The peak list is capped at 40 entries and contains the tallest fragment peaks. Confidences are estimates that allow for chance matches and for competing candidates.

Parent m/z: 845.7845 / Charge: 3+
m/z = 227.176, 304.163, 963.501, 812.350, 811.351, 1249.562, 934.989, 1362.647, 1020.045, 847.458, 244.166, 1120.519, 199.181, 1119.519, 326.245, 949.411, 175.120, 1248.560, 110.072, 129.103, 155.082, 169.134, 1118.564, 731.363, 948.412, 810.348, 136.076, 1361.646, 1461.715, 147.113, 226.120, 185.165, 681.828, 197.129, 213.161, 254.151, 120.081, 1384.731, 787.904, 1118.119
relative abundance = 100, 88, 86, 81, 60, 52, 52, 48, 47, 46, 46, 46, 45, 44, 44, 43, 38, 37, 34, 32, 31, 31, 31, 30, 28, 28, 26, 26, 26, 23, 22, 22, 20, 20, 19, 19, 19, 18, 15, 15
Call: ATAGPVLGPPWQRPENGYLVTSPK
Probability: 0.90
Formula: C116H179N31O33 | Precursor mass error: +1.4 ppm | Bonds covered: 5 of 23 | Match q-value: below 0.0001 | Order not fixed by the main ion series: A1-V6, P9-S22
Identified fragments: 147.113 = y1, 244.166 = y2, 934.989 = y16 2+, 963.501 = y17 2+, 1020.045 = y18 2+, 129.103 = y1-H2O, 847.458 = y8-NH3, 155.082 = b2-H2O, 226.120 = b3-H2O, 254.151 = internal GPV, 136.076 = immonium Y

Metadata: Protease: trypsin. Fragmentation technique: HCD.